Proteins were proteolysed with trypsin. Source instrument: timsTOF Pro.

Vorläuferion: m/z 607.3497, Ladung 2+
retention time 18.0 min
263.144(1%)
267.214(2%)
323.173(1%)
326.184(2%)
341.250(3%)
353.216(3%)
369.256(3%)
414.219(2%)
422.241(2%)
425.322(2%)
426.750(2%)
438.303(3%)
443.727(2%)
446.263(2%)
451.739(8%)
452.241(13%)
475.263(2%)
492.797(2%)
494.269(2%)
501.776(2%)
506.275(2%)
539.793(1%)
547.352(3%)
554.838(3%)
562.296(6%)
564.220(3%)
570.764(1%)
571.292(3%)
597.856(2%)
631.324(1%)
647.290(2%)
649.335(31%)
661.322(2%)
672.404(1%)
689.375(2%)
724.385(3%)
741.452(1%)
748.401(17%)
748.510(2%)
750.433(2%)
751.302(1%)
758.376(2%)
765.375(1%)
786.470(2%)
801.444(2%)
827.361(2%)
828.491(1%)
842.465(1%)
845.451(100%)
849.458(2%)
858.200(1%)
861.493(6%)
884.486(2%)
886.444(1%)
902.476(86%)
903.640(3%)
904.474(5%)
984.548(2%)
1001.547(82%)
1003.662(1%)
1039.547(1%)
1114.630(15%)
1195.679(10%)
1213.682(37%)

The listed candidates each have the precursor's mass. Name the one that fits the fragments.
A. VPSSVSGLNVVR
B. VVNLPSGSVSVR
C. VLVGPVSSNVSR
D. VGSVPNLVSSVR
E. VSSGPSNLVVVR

C

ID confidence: near certain
Peaks accounted for: b4 = 369.26, y8-18^2 = 414.22, y9^2 = 451.74, y4 = 475.26, b6-18 = 547.35, y5 = 562.30, y6-18 = 631.32, y6 = 649.34, y7 = 748.40, y8 = 845.45, y9 = 902.48, y10 = 1001.55, y11 = 1114.63